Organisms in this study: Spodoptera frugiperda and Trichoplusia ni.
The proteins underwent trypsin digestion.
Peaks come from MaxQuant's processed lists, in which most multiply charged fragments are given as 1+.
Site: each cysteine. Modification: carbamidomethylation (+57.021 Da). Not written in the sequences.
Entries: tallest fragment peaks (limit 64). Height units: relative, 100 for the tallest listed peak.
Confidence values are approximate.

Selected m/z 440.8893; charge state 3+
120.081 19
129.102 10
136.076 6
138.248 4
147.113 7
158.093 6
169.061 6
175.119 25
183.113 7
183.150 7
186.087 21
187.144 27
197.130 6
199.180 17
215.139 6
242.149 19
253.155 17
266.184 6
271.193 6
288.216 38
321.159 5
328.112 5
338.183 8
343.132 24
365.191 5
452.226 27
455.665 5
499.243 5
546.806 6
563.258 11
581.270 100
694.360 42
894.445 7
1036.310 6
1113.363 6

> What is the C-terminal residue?
R, that is, arginine.

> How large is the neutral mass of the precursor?
The m/z less the proton mass (1.00728), all multiplied by 3, is 1319.646 Da.

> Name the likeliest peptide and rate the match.
GQLQEALENYR, confident, 99%

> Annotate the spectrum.
y1: 175.12
y2: 338.18
y3: 452.23
y4: 581.27
y5: 694.36
b2: 186.09
y2-NH3: 321.16
y4-H2O: 563.26
b2-NH3: 169.06
a2: 158.09
int(QL): 242.15
Imm-Y: 136.08

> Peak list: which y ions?
y1, y2, y3, y4 and y5.

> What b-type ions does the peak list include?
b2.

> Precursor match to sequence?
The theoretical value, m/z 440.8896, yields a relative error of -0.7 ppm.